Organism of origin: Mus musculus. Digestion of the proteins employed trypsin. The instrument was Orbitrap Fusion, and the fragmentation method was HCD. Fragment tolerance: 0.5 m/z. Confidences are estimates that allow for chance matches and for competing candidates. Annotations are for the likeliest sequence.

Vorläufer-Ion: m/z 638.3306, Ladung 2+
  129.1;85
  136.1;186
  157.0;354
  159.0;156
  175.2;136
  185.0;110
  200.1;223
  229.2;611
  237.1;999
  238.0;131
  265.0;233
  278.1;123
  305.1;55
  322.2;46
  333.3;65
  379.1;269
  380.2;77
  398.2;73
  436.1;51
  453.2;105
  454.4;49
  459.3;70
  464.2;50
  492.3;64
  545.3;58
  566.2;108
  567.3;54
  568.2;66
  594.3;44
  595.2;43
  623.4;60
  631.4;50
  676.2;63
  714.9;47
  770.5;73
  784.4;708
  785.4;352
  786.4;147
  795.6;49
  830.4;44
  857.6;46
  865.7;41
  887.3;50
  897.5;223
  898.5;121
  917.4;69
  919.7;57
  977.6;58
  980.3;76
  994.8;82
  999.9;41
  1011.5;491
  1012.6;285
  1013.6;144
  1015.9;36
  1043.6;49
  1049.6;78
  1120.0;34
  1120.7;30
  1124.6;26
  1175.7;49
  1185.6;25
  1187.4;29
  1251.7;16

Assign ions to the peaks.
136.1	Imm-Y
157.0	y1-H2O
175.2	y1
237.1	a2
265.0	b2
305.1	y2-NH3
322.2	y2
379.1	b3
380.2	b3 isotope
436.1	y3-NH3
453.2	y3
464.2	a4
492.3	b4
566.2	y4
567.3	y4 isotope
784.4	y6
785.4	y6 isotope
897.5	y7
898.5	y7 isotope
1011.5	y8
1012.6	y8 isotope

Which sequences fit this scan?
TYNIFAIMFR
Posterior probability: 99%

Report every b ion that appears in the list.
b2, b3 and b4.

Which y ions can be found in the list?
y1, y2, y3, y4, y6, y7 and y8.

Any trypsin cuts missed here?
No missed sites.